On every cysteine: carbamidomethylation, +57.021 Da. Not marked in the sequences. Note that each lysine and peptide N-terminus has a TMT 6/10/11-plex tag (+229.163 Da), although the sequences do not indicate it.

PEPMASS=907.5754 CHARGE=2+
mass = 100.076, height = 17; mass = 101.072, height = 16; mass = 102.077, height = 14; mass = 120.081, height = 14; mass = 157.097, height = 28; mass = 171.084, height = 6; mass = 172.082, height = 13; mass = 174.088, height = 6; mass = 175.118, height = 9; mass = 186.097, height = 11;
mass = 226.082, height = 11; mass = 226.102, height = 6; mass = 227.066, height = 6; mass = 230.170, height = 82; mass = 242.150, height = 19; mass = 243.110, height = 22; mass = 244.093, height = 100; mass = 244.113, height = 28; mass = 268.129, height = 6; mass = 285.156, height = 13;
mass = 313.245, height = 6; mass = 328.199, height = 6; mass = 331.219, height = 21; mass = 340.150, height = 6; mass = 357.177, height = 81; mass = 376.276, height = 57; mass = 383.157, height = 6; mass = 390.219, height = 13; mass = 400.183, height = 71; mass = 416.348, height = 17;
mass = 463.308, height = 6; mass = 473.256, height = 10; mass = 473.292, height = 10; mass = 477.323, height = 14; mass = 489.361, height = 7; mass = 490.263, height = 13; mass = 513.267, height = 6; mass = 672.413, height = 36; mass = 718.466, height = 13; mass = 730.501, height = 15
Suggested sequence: TLLDILADGAILK - very likely
Monoisotopic mass: 1813.1330 Da
Mass error: +1.8 ppm
Matched intensity: 26%
Order not fixed by the main ion series: L2-D4, I5-D8, G9-I11
Assigned peaks:
mz,ion
230.170,whole tag
376.276,y1
672.413,b4
331.219,b1
730.501,y5
489.361,y2

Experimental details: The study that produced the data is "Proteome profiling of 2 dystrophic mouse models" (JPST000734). The biological material was derived from Mus musculus. The sample: strain: C57BL/6 background; material: tibialis anterior muscle; health: mixed: healthy and Duchenne muscular dystrophy models; time: 16 weeks of age; multiplexed genotypes: wild type, mdx, mdx52 (3 mice each); fraction: IEF fraction 28. For digestion, trypsin was used. The fragmentation method was HCD, and the measurements were made on Q Exactive.